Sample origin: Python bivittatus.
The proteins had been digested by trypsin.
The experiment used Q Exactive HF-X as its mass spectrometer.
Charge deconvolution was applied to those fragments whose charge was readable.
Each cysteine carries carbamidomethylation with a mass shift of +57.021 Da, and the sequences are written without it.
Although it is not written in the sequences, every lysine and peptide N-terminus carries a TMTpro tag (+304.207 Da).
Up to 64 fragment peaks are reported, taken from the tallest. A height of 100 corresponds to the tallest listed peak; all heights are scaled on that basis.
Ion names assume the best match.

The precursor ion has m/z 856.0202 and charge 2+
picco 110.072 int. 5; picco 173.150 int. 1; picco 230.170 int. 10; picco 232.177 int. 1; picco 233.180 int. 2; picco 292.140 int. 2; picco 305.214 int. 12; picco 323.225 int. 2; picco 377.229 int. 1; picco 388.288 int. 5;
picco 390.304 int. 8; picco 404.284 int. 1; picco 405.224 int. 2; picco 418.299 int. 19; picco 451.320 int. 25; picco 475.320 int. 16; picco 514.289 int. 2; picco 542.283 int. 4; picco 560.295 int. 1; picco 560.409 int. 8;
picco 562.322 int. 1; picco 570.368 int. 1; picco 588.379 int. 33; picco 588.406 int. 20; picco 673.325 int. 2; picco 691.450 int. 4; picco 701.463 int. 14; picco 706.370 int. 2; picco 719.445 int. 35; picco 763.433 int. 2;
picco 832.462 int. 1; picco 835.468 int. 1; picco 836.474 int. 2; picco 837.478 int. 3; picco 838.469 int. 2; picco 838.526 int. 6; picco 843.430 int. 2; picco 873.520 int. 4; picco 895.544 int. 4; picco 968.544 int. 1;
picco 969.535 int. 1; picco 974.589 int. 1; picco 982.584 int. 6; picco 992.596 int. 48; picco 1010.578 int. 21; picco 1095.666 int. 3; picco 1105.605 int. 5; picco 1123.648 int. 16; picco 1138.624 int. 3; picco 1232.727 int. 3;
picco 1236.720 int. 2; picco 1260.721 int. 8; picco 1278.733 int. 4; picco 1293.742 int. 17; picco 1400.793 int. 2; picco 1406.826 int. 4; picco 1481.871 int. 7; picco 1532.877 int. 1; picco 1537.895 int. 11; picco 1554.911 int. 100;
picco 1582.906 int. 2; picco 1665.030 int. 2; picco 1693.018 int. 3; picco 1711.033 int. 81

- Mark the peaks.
  451.320: y1; 588.379: y2; 701.463: y3; 838.526: y4; 895.544: y5; 992.596: y6; 562.322: y7++; 1236.720: y8; 1293.742: y9; 418.299: b1; 475.320: b2; 588.406: b3; 719.445: b4; 873.520: b6; 1010.578: b7; 1260.721: b9; 570.368: y2-H2O; 390.304: a1; 560.409: a3; 691.450: a4; 982.584: a7; 1232.727: a9; 1711.033: precursor; 292.140: int(PGH); 405.224: int(PGHI); 542.283: int(PGHIH); 110.072: imm(H); 305.214: tag ion

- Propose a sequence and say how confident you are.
  - IGIMPGHIHK, probability 0.99

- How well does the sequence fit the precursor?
  The calculated m/z is 856.0203, so the error is -0.1 ppm.

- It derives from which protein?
  Succinate--CoA ligase [ADP/GDP-forming] subunit alpha, mitochondrial (SUCLG1, A0A9F2W7W7), residues 168 to 177.